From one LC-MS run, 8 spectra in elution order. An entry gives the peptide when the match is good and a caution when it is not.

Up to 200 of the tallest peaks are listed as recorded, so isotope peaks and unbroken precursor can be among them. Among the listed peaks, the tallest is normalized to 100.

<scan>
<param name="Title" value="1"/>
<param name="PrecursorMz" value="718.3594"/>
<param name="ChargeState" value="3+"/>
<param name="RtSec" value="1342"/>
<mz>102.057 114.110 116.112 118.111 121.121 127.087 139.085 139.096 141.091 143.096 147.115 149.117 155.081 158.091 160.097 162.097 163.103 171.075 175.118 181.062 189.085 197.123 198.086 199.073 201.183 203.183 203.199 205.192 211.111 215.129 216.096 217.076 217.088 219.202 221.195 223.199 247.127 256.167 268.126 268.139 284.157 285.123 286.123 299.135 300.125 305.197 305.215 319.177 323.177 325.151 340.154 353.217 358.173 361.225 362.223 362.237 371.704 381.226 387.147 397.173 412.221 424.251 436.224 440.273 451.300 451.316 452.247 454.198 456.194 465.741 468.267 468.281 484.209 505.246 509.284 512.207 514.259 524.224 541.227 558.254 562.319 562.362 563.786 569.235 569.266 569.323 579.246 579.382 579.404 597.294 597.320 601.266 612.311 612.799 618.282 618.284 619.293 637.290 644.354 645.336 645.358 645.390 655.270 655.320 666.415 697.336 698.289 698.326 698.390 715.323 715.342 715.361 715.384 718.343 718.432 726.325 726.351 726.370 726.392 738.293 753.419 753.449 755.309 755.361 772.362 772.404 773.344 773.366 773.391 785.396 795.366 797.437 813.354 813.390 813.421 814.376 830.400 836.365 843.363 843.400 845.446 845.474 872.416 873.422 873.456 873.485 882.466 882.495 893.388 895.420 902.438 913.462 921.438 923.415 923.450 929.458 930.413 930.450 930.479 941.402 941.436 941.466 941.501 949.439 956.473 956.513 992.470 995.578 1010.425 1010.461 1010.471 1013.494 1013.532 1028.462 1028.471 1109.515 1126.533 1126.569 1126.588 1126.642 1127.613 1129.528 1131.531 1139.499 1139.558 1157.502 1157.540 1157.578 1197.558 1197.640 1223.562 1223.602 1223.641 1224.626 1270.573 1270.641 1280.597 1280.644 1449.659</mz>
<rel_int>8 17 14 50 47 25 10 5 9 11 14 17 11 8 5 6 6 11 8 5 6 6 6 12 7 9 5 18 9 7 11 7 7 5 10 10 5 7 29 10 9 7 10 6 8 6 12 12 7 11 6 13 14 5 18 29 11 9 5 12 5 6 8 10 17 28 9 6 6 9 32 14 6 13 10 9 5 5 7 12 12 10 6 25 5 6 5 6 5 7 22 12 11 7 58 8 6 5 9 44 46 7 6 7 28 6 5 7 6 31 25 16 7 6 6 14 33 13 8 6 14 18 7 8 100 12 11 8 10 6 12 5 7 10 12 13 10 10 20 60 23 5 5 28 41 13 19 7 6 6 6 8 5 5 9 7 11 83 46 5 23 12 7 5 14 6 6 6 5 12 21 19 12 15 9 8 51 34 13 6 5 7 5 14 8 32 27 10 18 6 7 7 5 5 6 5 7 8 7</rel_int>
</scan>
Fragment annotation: none
ID: no confident match
Measured neutral mass: 2152.056 Da

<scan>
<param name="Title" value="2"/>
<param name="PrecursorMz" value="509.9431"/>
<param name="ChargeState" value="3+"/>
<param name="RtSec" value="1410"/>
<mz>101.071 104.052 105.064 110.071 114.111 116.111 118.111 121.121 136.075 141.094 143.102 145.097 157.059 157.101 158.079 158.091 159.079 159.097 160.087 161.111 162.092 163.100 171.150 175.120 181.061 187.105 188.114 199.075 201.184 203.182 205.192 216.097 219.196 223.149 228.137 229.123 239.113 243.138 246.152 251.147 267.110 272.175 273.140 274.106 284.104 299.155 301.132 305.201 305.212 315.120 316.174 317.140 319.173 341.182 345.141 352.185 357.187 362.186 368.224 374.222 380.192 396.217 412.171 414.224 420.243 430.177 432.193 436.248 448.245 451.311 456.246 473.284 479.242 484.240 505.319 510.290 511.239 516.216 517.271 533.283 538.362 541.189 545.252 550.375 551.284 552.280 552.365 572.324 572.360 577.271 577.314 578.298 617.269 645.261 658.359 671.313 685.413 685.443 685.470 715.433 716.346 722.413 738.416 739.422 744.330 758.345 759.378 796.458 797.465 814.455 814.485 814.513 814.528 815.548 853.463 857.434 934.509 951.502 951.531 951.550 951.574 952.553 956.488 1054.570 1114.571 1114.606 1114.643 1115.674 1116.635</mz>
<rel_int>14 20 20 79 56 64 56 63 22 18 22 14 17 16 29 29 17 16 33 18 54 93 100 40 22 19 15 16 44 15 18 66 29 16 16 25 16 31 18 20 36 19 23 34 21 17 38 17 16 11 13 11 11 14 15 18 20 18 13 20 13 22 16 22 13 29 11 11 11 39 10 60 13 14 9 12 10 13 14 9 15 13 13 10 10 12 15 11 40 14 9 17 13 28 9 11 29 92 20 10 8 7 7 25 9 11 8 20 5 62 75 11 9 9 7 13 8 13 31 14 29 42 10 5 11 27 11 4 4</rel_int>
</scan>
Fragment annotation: none
ID: unassigned
Measured neutral mass: 1526.807 Da

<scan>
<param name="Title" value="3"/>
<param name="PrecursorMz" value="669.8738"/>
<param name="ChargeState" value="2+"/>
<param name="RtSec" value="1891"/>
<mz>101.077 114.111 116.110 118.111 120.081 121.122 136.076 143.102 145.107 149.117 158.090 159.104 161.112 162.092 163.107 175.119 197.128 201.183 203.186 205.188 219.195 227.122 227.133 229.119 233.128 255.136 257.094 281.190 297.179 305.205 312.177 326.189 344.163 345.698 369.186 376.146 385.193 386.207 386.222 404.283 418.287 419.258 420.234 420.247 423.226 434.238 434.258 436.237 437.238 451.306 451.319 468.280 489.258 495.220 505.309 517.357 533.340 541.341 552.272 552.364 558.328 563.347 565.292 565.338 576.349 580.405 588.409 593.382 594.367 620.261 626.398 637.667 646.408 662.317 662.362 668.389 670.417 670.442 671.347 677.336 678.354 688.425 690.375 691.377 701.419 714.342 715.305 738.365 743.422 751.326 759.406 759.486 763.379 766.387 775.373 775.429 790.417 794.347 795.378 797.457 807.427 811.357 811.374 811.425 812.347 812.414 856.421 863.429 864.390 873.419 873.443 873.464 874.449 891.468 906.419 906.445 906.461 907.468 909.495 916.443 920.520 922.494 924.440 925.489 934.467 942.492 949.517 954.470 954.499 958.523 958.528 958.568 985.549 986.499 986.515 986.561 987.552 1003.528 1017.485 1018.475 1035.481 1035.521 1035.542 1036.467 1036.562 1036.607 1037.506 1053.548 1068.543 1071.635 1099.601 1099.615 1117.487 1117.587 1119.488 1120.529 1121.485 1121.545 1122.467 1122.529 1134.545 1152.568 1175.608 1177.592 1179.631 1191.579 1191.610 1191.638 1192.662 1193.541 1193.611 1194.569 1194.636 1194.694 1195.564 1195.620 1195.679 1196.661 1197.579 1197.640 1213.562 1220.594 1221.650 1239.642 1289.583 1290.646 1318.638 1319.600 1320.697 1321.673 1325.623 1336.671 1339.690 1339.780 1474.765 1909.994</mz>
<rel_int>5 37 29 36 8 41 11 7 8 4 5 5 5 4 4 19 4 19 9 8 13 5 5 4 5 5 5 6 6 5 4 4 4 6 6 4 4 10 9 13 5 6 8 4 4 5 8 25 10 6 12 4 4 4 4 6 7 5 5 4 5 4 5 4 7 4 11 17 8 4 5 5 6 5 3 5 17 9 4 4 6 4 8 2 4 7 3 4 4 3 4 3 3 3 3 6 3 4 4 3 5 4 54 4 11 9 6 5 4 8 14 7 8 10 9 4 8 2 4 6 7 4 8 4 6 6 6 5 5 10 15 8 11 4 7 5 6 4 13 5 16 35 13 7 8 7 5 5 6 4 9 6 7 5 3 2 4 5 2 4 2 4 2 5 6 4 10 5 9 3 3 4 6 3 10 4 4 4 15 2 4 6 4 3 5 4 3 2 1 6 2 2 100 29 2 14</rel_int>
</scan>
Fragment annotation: none
ID: no peptide assigned
Measured neutral mass: 1337.733 Da

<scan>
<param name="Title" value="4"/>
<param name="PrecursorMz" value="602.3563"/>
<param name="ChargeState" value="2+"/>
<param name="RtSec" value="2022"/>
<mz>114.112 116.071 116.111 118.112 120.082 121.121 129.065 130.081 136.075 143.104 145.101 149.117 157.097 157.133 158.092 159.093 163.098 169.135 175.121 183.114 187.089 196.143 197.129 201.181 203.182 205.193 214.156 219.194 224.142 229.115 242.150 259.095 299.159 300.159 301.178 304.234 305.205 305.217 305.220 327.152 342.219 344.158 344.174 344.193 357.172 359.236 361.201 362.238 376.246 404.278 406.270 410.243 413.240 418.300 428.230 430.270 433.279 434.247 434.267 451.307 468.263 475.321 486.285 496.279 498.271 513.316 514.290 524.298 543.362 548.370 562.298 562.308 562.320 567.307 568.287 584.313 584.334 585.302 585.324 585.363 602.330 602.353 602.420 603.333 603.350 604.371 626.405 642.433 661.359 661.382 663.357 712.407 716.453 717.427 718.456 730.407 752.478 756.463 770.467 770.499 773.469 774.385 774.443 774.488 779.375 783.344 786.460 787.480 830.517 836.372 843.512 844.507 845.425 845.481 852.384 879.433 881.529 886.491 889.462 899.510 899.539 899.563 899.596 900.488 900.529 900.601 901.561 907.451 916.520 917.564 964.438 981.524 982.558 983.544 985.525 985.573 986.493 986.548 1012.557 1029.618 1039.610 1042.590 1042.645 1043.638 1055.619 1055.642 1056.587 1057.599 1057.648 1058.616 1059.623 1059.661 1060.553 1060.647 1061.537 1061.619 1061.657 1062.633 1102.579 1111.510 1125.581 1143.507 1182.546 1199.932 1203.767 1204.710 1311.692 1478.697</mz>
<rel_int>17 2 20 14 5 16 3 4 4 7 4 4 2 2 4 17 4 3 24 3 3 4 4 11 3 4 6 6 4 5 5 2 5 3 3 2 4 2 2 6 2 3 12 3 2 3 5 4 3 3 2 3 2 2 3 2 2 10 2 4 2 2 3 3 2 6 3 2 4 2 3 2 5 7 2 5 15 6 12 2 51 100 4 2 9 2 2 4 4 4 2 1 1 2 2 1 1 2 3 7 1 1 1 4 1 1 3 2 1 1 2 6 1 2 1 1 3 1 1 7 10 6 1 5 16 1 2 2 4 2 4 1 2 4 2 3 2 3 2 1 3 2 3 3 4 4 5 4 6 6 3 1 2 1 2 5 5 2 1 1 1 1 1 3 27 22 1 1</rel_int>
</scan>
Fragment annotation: none
ID: unknown
Measured neutral mass: 1202.698 Da

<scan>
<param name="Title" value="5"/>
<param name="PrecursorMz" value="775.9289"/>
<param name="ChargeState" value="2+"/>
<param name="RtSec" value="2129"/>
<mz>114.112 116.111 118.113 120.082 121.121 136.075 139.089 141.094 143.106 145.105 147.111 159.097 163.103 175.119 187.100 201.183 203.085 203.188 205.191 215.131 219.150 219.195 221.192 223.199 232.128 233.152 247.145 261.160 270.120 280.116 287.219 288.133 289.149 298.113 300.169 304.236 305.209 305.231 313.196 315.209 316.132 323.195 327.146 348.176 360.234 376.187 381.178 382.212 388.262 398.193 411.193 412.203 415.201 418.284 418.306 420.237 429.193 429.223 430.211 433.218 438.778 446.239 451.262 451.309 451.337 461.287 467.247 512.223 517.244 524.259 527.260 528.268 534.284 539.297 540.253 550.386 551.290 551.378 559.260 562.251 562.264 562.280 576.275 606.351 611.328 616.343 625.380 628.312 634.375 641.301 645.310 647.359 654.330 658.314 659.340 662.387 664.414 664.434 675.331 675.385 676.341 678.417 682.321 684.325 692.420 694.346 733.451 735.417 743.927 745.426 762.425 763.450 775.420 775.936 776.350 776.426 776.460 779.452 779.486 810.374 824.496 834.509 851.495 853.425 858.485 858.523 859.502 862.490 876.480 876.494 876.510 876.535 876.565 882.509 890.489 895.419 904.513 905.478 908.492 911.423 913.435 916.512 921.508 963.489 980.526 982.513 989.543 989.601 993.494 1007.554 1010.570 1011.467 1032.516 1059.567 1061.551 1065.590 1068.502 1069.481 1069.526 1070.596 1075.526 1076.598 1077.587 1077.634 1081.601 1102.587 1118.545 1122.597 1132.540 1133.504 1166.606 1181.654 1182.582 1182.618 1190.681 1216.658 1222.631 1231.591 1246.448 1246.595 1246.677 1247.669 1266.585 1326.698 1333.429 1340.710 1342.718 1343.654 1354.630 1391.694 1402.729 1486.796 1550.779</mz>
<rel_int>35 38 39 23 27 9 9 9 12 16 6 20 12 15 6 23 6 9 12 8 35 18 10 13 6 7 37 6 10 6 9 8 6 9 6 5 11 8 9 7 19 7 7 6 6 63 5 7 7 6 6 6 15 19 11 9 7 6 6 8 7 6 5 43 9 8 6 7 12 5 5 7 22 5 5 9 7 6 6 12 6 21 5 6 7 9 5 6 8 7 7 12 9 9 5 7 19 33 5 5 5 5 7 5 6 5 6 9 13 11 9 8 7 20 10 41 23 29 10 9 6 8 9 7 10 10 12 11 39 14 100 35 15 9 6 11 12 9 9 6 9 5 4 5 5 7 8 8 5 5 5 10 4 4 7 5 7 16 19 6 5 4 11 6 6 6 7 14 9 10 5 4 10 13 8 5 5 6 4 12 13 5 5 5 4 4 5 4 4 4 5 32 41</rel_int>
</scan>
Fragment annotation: none
ID: none found
Measured neutral mass: 1549.843 Da

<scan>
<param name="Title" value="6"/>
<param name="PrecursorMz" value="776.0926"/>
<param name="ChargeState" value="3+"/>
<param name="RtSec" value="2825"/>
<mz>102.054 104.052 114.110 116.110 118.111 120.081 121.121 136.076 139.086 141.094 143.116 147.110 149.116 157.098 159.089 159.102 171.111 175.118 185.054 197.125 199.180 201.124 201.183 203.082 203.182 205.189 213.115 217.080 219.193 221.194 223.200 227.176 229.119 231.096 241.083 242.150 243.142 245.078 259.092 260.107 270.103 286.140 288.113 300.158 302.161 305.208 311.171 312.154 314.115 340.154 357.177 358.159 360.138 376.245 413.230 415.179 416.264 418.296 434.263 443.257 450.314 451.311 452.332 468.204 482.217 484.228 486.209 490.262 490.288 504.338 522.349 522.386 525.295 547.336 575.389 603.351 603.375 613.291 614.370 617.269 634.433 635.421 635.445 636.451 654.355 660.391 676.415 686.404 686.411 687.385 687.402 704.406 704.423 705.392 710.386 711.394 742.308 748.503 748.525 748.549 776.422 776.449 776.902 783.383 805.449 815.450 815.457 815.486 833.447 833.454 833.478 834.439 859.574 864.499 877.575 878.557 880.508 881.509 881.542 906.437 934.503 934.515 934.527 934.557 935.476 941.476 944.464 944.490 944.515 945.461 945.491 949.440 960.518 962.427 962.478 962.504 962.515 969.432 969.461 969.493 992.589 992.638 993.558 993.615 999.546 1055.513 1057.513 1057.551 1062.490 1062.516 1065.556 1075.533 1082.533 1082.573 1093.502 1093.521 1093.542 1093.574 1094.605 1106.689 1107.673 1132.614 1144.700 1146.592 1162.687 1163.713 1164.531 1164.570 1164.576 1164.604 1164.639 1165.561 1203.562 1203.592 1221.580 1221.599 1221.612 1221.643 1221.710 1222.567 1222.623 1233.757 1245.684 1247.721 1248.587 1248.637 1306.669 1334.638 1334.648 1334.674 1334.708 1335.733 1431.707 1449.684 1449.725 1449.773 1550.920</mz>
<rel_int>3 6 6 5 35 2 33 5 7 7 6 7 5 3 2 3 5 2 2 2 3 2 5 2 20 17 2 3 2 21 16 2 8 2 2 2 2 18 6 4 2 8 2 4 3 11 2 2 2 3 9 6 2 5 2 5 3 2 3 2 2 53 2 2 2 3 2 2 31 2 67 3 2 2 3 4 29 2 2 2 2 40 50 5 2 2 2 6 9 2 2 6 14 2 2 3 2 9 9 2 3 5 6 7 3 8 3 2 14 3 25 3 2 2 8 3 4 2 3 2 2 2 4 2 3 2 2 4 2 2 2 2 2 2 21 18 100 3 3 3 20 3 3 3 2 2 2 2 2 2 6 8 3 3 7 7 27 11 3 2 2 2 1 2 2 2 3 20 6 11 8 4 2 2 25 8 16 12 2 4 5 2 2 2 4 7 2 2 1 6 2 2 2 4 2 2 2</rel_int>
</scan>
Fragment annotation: none
ID: unassigned
Measured neutral mass: 2325.256 Da

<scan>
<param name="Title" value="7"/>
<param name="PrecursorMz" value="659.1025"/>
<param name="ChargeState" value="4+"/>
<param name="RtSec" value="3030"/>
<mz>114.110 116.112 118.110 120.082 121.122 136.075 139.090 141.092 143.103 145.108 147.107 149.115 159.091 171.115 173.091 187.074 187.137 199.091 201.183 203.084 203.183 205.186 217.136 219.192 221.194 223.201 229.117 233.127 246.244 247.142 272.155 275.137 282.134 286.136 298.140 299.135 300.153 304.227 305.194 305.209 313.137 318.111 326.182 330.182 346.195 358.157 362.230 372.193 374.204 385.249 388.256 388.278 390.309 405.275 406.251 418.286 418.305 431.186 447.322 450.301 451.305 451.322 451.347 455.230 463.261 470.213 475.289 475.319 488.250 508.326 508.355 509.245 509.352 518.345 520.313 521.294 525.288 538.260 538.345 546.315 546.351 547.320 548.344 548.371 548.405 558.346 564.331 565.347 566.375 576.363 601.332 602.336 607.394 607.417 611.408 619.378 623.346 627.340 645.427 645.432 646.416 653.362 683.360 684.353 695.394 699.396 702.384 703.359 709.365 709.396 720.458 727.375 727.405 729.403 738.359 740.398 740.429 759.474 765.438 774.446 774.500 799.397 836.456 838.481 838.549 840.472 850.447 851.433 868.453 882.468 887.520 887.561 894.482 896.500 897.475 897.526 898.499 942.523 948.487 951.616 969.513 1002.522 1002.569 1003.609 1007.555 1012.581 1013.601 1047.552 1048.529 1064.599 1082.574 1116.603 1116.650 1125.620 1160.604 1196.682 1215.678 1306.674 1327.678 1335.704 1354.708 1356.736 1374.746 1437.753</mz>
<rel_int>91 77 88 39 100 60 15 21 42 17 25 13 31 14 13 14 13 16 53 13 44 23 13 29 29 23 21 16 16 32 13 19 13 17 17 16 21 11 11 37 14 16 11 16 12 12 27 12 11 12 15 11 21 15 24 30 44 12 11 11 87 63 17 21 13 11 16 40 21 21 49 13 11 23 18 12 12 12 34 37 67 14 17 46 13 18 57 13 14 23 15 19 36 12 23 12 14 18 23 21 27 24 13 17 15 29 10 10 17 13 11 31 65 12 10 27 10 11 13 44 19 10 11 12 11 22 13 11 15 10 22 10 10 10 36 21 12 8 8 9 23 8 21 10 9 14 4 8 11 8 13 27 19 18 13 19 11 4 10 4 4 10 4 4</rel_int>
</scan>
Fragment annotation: 114.11 -> reporter, 116.11 -> reporter, 118.11 -> reporter, 121.12 -> reporter, 136.08 -> imm(Y), 451.32 -> y1, 546.32 -> b3-18, 547.32 -> b3-18 M+1, 548.34 -> y2-17, 564.33 -> b3, 709.40 -> b4-18, 727.41 -> b4, 765.44 -> y4, 840.47 -> b5, 894.48 -> y5, 897.48 -> y14^2, 1047.55 -> y7-17, 1064.60 -> y7, 1125.62 -> b8, 1327.68 -> b10, 1437.75 -> y10
ID: [+304.2054]-TGTYIGIDAMLEGLEAENK[+304.2054]
Match confidence: doubtful
Measured neutral mass: 2632.381 Da

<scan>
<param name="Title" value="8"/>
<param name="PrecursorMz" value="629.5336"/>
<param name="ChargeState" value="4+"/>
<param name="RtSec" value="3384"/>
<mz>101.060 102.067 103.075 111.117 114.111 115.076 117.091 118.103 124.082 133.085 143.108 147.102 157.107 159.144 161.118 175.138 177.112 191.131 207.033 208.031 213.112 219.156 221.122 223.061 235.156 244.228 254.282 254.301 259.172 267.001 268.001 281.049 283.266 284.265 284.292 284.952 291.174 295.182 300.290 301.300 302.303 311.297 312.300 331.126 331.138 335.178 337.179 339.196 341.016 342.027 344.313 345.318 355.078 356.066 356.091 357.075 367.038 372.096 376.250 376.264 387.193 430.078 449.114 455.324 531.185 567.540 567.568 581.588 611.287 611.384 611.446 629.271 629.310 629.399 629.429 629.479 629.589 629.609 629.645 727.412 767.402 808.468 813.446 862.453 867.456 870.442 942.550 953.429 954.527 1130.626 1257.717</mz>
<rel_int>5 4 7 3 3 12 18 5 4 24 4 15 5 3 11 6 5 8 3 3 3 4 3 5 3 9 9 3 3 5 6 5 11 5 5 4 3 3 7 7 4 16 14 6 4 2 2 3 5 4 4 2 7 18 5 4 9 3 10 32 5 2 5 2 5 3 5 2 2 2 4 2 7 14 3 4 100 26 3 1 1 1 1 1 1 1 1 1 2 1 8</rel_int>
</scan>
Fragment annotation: none
ID: no reliable match
Measured neutral mass: 2514.105 Da

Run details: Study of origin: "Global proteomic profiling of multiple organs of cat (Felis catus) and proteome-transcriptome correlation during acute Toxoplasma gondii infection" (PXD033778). The sample analysed here came from Felis catus. Tissue lysed in urea/thiourea, trypsin digestion, 8-plex iTRAQ labelling, SCX into 20 fractions, nanoLC on C18, TripleTOF 5600 data-dependent acquisition. Recorded for this sample: time: 7 days post-infection. Enzyme used for proteolysis: trypsin. Instrument used: TripleTOF 5600.